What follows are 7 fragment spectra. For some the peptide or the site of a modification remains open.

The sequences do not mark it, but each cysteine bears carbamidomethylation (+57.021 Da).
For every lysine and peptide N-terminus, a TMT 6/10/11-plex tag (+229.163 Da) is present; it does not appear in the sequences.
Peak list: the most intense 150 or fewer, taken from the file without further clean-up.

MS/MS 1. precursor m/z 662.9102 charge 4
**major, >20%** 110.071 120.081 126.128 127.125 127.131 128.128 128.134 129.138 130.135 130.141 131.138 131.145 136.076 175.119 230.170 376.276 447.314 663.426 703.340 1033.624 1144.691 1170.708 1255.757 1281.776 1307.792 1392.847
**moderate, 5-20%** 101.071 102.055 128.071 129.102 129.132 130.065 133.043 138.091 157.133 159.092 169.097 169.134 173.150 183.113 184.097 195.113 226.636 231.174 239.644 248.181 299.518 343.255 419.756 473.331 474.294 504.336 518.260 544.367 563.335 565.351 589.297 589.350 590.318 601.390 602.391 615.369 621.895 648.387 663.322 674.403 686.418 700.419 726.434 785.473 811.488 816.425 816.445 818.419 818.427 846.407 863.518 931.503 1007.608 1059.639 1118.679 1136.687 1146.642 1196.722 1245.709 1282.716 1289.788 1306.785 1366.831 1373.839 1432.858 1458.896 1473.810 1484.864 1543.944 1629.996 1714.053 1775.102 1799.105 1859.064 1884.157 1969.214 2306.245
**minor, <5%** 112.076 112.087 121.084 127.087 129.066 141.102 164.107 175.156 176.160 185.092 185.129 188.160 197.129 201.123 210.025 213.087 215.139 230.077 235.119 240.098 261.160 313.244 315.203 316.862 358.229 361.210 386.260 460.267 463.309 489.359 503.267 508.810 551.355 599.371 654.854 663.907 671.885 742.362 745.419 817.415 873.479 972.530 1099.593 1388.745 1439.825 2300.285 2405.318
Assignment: no confident match
Neutral mass: 2647.612 Da

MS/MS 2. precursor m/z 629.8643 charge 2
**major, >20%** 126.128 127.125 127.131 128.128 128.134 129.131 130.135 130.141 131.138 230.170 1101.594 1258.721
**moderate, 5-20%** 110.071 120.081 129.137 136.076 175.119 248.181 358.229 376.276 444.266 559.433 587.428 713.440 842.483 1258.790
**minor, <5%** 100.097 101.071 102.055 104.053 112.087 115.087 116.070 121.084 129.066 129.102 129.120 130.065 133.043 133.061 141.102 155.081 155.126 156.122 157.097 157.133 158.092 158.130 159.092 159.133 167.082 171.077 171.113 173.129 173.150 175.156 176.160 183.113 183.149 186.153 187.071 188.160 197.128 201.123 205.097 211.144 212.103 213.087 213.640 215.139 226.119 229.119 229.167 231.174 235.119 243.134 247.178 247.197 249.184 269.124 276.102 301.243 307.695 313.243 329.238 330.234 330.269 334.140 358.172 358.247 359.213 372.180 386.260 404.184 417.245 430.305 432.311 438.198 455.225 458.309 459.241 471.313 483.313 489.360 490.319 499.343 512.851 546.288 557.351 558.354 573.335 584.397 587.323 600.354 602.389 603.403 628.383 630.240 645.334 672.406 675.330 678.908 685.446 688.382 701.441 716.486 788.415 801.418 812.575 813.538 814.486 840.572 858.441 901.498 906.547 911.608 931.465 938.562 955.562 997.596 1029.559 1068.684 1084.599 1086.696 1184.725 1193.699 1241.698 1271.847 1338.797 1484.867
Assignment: QLLEELER [fair]
Neutral mass: 1257.714 Da
Fragment assignments: 101.071 = immonium Q | 102.055 = immonium E | 112.087 = immonium R-NH3 | 126.128 = reporter | 127.125 = reporter | 127.131 = reporter | 128.128 = reporter | 128.134 = reporter | 129.131 = reporter | 129.137 = reporter | 130.135 = reporter | 130.141 = reporter | 131.138 = reporter | 158.092 = y1-NH3 | 175.119 = y1 | 230.170 = intact tag | 231.174 = intact tag isotope | 330.234 = a1 | 358.229 = b1 | 417.245 = y3 | 471.313 = b2 | 546.288 = y4 | 584.397 = b3 | 675.330 = y5 | 685.446 = a4 | 713.440 = b4 | 788.415 = y6 | 814.486 = a5 | 842.483 = b5 | 901.498 = y7 | 955.562 = b6 | 1084.599 = b7 | 1258.721 = p

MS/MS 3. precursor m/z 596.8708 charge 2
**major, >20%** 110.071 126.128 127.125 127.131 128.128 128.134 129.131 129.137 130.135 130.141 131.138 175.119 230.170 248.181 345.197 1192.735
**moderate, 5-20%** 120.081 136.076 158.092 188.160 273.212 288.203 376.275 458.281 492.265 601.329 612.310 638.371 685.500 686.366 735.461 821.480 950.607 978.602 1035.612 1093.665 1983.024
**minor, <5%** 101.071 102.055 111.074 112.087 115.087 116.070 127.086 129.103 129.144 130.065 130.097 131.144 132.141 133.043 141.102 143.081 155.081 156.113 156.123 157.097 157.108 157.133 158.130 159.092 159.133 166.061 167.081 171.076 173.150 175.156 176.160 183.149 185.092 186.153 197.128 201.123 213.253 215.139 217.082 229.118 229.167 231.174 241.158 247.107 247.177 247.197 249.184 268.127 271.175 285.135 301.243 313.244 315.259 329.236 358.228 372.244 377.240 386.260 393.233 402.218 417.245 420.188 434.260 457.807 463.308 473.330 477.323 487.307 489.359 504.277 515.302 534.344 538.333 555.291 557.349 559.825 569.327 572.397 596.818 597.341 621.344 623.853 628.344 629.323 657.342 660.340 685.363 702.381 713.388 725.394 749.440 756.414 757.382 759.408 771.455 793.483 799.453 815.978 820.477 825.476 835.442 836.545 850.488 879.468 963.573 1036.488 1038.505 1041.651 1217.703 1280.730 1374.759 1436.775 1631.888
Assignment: no reliable match
Neutral mass: 1191.727 Da

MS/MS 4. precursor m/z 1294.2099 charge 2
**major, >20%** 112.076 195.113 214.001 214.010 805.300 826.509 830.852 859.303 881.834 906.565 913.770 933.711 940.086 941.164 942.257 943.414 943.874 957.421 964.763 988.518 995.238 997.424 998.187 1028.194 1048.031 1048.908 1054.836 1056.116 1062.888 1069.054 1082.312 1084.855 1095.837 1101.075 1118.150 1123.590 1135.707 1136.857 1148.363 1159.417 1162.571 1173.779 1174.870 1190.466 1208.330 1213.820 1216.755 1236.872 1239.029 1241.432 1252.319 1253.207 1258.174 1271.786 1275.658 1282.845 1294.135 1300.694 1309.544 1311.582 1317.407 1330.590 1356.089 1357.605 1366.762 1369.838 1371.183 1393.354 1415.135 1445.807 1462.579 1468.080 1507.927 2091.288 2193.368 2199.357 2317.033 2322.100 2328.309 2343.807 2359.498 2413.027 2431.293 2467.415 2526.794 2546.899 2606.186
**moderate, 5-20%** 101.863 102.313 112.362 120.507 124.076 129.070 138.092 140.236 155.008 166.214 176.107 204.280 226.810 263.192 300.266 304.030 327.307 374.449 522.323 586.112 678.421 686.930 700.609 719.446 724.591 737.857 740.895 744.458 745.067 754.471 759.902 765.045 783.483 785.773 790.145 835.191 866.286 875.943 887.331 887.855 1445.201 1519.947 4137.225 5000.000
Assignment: unknown
Neutral mass: 2586.405 Da

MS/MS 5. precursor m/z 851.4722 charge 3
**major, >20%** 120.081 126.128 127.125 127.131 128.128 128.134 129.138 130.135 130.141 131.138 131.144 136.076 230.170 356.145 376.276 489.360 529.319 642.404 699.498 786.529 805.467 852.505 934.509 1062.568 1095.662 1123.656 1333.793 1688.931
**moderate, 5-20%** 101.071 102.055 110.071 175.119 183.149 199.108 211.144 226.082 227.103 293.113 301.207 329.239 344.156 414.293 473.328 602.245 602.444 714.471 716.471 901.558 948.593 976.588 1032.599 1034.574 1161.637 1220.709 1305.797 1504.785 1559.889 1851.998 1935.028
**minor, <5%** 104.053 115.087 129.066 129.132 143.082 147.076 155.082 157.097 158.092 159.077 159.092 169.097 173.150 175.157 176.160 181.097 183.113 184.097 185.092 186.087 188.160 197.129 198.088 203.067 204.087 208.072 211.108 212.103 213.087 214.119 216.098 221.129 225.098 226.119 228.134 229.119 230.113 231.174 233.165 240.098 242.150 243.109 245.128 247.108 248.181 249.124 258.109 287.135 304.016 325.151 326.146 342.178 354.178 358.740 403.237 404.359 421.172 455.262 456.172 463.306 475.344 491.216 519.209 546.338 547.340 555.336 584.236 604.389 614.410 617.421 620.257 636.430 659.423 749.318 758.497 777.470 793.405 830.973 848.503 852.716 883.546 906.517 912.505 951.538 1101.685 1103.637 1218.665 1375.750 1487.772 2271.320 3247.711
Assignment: none found
Neutral mass: 2551.395 Da

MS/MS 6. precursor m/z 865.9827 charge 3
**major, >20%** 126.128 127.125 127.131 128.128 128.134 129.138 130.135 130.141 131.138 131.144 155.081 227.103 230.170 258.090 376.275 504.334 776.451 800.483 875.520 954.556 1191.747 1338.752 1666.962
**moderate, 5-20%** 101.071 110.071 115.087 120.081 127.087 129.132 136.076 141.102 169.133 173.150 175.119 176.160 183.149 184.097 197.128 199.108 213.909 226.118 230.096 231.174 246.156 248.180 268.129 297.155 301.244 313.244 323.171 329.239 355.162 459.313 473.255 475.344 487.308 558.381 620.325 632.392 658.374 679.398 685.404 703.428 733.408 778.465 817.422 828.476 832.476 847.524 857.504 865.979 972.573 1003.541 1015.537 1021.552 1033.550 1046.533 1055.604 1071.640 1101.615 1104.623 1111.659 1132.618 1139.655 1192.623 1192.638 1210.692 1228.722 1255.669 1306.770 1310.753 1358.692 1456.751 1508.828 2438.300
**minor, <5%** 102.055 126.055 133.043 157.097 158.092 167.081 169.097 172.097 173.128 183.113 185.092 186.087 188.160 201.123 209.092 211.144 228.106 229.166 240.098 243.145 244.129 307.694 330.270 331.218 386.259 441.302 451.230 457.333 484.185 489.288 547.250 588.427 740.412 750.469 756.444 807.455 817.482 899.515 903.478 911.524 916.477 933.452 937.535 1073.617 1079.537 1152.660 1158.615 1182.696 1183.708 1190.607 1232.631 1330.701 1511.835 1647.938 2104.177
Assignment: unknown
Neutral mass: 2594.926 Da

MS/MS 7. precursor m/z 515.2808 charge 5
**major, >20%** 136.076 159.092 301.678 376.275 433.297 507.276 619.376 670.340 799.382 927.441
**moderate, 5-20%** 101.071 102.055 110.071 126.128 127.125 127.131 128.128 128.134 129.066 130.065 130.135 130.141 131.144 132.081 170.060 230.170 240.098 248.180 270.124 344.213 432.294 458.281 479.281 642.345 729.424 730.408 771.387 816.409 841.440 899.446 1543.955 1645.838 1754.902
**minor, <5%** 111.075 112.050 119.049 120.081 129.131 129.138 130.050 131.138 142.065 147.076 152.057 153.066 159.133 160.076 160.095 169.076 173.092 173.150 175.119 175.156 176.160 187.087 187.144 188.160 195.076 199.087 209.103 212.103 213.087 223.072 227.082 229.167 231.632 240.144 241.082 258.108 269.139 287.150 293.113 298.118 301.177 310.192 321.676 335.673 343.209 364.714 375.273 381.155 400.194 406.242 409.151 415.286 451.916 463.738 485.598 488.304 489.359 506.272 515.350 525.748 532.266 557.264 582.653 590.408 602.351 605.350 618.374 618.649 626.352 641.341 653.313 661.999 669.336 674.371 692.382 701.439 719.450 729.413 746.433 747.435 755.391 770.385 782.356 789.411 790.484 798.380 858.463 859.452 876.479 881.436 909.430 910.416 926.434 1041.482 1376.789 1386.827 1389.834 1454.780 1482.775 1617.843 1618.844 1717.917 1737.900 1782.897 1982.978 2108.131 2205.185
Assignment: none found
Neutral mass: 2571.368 Da

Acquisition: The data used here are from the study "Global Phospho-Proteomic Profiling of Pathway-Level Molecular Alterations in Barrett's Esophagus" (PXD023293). Organism of origin: Homo sapiens. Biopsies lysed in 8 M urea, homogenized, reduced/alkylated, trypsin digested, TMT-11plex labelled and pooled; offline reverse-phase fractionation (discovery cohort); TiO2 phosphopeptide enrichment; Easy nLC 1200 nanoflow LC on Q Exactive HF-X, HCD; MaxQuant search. Digestion enzyme: trypsin. Instrument: Q Exactive HF-X. The software merged each recognised isotope cluster into one peak at charge 1.